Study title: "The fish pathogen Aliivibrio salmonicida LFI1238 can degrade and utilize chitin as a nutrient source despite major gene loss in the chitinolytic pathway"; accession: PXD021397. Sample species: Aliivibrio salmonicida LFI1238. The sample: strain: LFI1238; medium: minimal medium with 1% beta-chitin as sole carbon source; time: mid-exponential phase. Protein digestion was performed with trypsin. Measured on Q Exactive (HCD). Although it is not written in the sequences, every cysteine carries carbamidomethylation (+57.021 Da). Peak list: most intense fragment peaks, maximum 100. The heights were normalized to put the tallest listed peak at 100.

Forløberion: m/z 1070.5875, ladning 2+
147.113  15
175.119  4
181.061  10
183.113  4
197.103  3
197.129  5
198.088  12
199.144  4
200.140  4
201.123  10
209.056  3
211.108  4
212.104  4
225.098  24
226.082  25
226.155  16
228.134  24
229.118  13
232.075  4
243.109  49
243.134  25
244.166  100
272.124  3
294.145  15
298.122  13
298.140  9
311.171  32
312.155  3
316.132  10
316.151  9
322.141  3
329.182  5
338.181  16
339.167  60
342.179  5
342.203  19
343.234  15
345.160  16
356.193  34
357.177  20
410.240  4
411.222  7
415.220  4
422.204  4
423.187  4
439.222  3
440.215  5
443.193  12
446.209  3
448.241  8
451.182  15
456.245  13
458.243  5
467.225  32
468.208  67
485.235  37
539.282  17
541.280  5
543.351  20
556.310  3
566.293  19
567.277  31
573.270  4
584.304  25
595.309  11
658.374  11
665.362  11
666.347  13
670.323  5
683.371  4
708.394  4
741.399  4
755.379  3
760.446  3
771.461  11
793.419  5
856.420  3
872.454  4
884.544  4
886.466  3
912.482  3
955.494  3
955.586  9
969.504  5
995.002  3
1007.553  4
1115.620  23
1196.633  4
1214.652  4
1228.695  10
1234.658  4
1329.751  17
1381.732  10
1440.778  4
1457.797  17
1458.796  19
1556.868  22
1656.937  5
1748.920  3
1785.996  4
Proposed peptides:
1. QNLEVVQTICAILDSLVPK 99%
PTMs: only the fixed ones
Calculated mass: 2139.1609 Da
Mass error: -0.2 ppm
Matched intensity: 79%
Backbone bonds with an ion: 16 of 18
Organism: Aliivibrio salmonicida
Neutral mass: 2139.160 Da
Peak annotations:
147.113 y(1)
183.113 internal SL-H2O
197.129 internal VP
199.144 internal VV
200.140 internal NL-CO
201.123 internal SL
211.108 internal EV-H2O
225.098 b(2)-H2O
226.082 b(2)-NH3
226.155 y(2)-H2O
228.134 internal NL
229.118 internal EV
232.075 internal CA
243.109 b(2)
243.134 internal LE
244.166 y(2)
298.140 internal LDS-H2O
311.171 internal VQT-H2O
316.151 internal LDS
329.182 internal VQT
338.181 b(3)-H2O
339.167 b(3)-NH3
342.203 internal LEV
343.234 y(3)
345.160 internal ICA
356.193 b(3)
357.177 internal NLE
415.220 internal DSLV
446.209 internal TICA
456.245 internal NLEV
458.243 internal ICAI
467.225 b(4)-H2O
468.208 b(4)-NH3
485.235 b(4)
543.351 y(5)
556.310 a(5)
566.293 b(5)-H2O
567.277 b(5)-NH3
584.304 b(5)
658.374 y(6)
665.362 b(6)-H2O
666.347 b(6)-NH3
683.371 b(6)
771.461 y(7)
793.419 b(7)-H2O
884.544 y(8)
912.482 b(8)
955.586 y(9)
1007.553 b(9)-H2O
1115.620 y(10)
1228.695 y(11)
1329.751 y(12)
1440.778 y(13)-NH3
1457.797 y(13)
1458.796 y(13)+i
1556.868 y(14)